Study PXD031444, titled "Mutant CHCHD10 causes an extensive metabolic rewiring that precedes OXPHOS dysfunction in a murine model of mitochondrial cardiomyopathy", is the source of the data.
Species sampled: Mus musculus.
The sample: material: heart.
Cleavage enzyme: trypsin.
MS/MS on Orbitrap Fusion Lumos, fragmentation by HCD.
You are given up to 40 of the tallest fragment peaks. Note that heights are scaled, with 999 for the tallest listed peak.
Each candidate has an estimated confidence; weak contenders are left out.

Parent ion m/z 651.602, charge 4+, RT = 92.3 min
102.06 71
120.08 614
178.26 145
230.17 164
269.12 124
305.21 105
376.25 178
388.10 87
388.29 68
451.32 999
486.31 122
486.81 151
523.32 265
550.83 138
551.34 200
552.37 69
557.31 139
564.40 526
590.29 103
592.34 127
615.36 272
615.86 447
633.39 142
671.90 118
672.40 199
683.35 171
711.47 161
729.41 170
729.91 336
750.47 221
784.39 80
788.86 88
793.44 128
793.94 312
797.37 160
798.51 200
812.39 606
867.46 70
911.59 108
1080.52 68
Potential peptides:
1. [TMTpro]-AFC[Carbamidomethyl]EPGNVENNGVLSFIK[TMTpro] (0.99)
Mods: a TMTpro tag on the N-terminus, carbamidomethylation on C3 and a TMTpro tag on K18
Calculated mass: 2602.3711 Da
Bonds covered: 10 of 17
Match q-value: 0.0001
From protein: Tyrosine--tRNA ligase, cytoplasmic (Yars1, Q91WQ3)
Protein positions: 248-265
Annotated peaks:
451.32,y1+
120.08,imm(F)
812.39,b4+
564.40,y2+
523.32,b2+
798.51,y4+
376.25,b1+
683.35,b3+
711.47,y3+
269.12,int PGN
911.59,y5+
305.21,tag ion
784.39,a4+
102.06,imm(E)
1080.52,b7+